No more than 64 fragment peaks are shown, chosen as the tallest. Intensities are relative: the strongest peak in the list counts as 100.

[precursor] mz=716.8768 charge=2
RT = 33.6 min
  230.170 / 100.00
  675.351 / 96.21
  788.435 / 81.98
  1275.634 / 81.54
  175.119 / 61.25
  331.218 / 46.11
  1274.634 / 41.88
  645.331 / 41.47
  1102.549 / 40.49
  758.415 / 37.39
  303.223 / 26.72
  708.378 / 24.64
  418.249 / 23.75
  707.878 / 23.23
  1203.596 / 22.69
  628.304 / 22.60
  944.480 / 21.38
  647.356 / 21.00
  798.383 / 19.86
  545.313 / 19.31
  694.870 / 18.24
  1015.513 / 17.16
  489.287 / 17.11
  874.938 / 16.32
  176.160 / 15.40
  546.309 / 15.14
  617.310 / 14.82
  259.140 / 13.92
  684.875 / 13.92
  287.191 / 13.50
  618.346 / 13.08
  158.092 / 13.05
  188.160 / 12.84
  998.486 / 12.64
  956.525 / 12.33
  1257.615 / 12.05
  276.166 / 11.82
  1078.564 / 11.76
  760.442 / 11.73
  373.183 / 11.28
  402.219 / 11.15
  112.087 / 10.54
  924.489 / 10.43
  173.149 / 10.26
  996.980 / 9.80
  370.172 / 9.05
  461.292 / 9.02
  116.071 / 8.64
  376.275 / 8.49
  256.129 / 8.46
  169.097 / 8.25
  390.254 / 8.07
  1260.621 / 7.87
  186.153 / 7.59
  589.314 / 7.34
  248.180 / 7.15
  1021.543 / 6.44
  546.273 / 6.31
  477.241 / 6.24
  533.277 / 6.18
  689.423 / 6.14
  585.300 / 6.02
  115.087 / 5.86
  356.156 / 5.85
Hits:
1. [TMT6plex]-TSAGELPASNTR (99%)
Mods: a TMT 6/10/11-plex tag on the N-terminus; Elemental formula: C56[13C]4H102N17[15N]O22; Theoretical neutral mass: 1431.7521 Da; Precursor error: -9.1 ppm; Organism: Equus caballus; Order not shown by the fragments: P7-A8, S9-N10
Assignments:
immonium R-NH3	112.087
y1-NH3	158.092
internal PA	169.097
y1	175.119
intact tag	230.170
internal PAS	256.129
y2-NH3	259.140
y2	276.166
a1	303.223
b1	331.218
internal PASN	370.172
y3-NH3	373.183
a2	390.254
b2	418.249
a3	461.292
y4	477.241
b3	489.287
b4	546.309
y6-NH3	628.304
y6	645.331
a5	647.356
b5	675.351
p-H2O(2+)	707.878
p-H2O(2+)+i	708.378
y7	758.415
a6	760.442
b6	788.435
y9	944.480
b8	956.525
y10-NH3	998.486
y10	1015.513
y11	1102.549

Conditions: Biological source: Equus caballus. Sample conditions: strain: Warmblood; material: gluteus medius muscle; mixed groups: myofibrillar myopathy and control horses in one TMT10 set; extract: RIPA buffer protein extract, tryptic peptides. The sample was digested using trypsin. Data acquired on Q Exactive HF.